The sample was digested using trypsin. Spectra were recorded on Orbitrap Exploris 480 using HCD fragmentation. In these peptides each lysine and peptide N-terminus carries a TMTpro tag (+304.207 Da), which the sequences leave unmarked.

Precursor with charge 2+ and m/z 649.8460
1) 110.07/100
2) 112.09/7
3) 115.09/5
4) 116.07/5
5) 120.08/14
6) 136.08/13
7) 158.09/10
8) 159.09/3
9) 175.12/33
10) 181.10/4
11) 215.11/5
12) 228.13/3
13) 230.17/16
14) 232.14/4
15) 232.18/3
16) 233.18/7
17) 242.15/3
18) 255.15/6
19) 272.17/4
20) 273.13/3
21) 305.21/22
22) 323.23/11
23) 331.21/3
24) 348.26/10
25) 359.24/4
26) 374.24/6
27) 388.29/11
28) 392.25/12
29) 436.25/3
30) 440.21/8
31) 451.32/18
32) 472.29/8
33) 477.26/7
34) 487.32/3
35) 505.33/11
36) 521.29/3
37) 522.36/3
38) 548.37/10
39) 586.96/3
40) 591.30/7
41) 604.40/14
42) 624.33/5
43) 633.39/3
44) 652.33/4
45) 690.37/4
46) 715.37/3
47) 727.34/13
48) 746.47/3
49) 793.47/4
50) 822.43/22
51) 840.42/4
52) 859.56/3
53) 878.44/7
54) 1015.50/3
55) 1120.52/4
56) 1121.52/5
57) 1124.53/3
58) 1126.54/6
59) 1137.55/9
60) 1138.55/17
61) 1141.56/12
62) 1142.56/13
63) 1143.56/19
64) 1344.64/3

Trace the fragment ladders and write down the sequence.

The precursor is at m/z 649.8460, its charge is 2+, and its neutral mass is 1297.677 Da.

y series, read from the C-terminus, starting from water plus a proton (19.018):
y1 175.12: +156.10 = R
y2 232.14: +57.02 = G
y3 331.21: +99.07 = V
y(n) 822.43: +491.22 = an open gap
MH+ exceeds the last y ion by 476.25, corresponding to a gap (could be D + G, after taking off the terminal +304.21, in either order)

From a start of one proton (1.007), the b ions read from the N-terminal end:
b2 477.26: +476.25 = a gap (could be D + G, after taking off the terminal +304.21, in either order)
b3 624.33: +147.07 = F
b4 727.34: +103.01 = C
b5 840.42: +113.08 = L/I

Joining the ladders at b 840.42 and y 331.21: 128.06 = Q

So far the sequence reads <476.25>FCLQVGR, with masses in place of the unread parts. Leu and Ile weigh the same, so both are written L.

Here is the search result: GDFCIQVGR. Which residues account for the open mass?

Gap 476.25 -> [+304.2071]-GD (476.256)
The whole peptide comes to 1297.677 Da, against 1297.677 measured.

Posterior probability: 99%
Fragment assignments: [(175.12, "y1"), (305.21, "whole tag"), (822.43, "y7"), (120.08, "F immonium"), (727.34, "b4"), (158.09, "y1-NH3"), (112.09, "R-NH3 immonium"), (477.26, "b2"), (215.11, "y2-NH3"), (624.33, "b3"), (232.14, "y2"), (840.42, "b5"), (331.21, "y3")]